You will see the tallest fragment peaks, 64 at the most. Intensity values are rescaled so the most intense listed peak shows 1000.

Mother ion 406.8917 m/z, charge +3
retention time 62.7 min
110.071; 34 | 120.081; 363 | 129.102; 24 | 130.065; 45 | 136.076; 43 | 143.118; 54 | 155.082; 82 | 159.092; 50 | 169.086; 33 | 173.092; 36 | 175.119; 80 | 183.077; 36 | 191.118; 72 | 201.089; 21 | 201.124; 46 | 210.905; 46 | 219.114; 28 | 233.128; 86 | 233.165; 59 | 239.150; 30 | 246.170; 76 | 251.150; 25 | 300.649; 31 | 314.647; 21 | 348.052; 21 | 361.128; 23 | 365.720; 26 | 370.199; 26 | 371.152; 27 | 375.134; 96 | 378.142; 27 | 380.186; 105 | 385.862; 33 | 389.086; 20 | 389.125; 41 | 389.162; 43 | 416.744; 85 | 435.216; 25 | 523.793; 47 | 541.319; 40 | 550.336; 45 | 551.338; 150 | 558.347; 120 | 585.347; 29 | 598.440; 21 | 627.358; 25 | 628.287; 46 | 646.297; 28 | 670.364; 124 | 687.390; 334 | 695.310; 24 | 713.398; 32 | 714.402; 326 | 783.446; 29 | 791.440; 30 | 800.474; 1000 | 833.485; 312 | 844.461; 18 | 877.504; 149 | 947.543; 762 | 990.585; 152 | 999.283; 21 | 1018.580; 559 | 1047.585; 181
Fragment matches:
  120.081 imm F
  173.092 a2
  175.119 y1
  183.077 b2-H2O
  191.118 internal AF-CO
  201.089 b2
  219.114 internal AF
  541.319 y4-NH3
  558.347 y4
  670.364 y5-NH3
  687.390 y5
  783.446 y6-NH3
  800.474 y6
  947.543 y7
  1018.580 y8
Hits: {"EAAFIENLRR": "99%"}
Mods: none; Calculated mass: 1217.6517 Da; Matched intensity: 54%; Protein match: Unconventional myosin-Ic (MYO1C, O00159); Residues: 60-69; Species: Homo sapiens; Measured neutral mass: 1217.653 Da

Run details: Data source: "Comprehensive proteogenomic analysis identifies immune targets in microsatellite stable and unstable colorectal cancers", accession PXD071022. Source species: Homo sapiens. Sample details: material: primary tumor tissue (colon); clinical group: colorectal adenocarcinoma; extract: HLA class I peptides (W6/32 immunoprecipitation). Digestion: none; peptides measured without protease treatment. The instrument was Orbitrap Ascend.